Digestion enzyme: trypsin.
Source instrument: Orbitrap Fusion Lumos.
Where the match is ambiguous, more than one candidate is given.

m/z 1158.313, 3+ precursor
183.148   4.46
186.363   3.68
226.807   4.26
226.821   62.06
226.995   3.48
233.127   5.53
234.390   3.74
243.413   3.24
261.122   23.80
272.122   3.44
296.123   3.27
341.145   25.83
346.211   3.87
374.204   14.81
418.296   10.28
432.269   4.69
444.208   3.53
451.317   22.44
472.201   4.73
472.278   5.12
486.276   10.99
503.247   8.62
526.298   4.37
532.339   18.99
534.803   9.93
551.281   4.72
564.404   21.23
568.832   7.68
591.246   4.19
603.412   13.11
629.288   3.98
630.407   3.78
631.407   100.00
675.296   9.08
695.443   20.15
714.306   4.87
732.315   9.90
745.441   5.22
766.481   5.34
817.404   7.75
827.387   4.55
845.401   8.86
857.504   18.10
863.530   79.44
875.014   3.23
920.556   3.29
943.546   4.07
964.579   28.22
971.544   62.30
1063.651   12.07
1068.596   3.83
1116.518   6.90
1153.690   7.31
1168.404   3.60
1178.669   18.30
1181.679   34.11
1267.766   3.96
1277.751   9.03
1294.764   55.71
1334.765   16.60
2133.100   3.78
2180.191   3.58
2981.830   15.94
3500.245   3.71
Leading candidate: [TMTpro]-LNVPENPIIPYIEGDGIGVDVTPAMLK[TMTpro]
Estimated probability: 0.99
Close rivals: none found
Chemical formula: C146[13C]14H260N32[15N]4O46S
Intensity explained: 73%
Cleavages seen: 18 of 26
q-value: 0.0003
Stretches of unproven order: P4-E5, P10-I17
Peaks accounted for: 631.407 -> b3; 863.530 -> y5; 971.544 -> b6; 1294.764 -> b9; 1181.679 -> b8; 964.579 -> y6; 341.145 -> PEN internal; 261.122 -> PY internal; 451.317 -> y1; 564.404 -> y2; 695.443 -> y3; 532.339 -> b2; 1178.669 -> y8; 857.504 -> b5; 1334.765 -> y10; 374.204 -> IPY internal; 603.412 -> a3; 1063.651 -> y7; 418.296 -> b1; 675.296 -> PYIEGD internal; 1277.751 -> y9; 503.247 -> PYIE internal; 1153.690 -> a8; 233.127 -> PY-CO internal; 766.481 -> y4; 551.281 -> PENPI internal; 432.269 -> y5++; 943.546 -> a6; 1068.596 -> b7; 272.122 -> GVD internal